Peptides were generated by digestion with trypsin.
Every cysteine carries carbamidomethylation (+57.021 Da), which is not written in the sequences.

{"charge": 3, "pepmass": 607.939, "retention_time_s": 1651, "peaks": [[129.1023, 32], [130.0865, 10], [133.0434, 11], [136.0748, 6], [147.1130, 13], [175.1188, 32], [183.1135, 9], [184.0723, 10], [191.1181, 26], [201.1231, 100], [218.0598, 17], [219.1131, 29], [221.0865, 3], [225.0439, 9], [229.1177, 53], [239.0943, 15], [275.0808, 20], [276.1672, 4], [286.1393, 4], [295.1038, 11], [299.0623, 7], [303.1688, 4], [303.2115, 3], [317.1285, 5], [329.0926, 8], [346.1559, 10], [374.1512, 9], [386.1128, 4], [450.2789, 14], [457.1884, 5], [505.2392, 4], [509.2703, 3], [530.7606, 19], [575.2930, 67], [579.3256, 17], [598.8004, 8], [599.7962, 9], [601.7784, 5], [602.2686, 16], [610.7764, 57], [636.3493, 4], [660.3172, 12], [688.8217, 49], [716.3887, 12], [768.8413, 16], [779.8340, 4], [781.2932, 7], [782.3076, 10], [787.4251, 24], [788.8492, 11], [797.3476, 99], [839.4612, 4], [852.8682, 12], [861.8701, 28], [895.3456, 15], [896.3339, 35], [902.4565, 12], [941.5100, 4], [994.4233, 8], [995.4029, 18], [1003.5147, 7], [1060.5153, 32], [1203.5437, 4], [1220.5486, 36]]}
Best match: VEGCGVCGTDAHEFKR, almost certain
Modified residues: only the fixed ones
Formula: C74H116N24O26S2
Calculated monoisotopic mass: 1820.7934 Da
Share of listed intensity explained: 62%
Backbone bonds with an ion: 14 of 15
Measured neutral mass: 1820.795 Da
Order not fixed by the main ion series: G8-T9
Annotation:
133.0434 → C(cam) immonium
175.1188 → y1
201.1231 → a2
218.0598 → internal GC
229.1177 → b2
275.0808 → internal GCG
286.1393 → b3
303.2115 → y2
317.1285 → internal CGV
374.1512 → internal GCGV
450.2789 → y3
530.7606 → y9^2+
579.3256 → y4
601.7784 → y10-18^2+
602.2686 → b6
610.7764 → y10^2+
660.3172 → y11^2+
688.8217 → y12^2+
716.3887 → y5
768.8413 → y13^2+
787.4251 → y6
797.3476 → y14^2+
852.8682 → y15-18^2+
861.8701 → y15^2+
902.4565 → y7
1060.5153 → y9
1220.5486 → y10